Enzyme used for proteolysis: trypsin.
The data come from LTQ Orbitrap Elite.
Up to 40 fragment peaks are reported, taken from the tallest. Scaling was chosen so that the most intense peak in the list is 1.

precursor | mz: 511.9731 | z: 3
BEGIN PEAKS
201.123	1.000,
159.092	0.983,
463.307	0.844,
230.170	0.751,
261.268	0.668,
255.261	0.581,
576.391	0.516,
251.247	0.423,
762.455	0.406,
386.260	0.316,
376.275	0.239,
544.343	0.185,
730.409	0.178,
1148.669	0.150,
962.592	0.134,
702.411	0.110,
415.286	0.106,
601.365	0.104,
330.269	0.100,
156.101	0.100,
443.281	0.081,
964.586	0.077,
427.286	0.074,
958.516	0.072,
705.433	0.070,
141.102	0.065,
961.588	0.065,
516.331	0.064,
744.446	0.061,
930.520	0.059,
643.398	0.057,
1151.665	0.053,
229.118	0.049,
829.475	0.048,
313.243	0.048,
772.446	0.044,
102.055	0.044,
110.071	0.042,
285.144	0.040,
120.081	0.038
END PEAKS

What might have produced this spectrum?
DIWK[TMT6plex]GEISK[TMT6plex] (0.99)

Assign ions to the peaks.
102.055 is immonium E | 159.092 is immonium W | 201.123 is a2 | 229.118 is b2 | 230.170 is cleaved tag | 376.275 is y1 | 415.286 is internal K[TMT6plex]G | 463.307 is y2 | 544.343 is internal WK[TMT6plex] | 576.391 is y3 | 601.365 is internal WK[TMT6plex]G | 705.433 is y4 | 730.409 is internal WK[TMT6plex]GE | 744.446 is y5-18 | 762.455 is y5 | 829.475 is b5 | 930.520 is a6 | 958.516 is b6

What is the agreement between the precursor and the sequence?
Compared with the calculated m/z (511.9729), the error amounts to +0.4 ppm.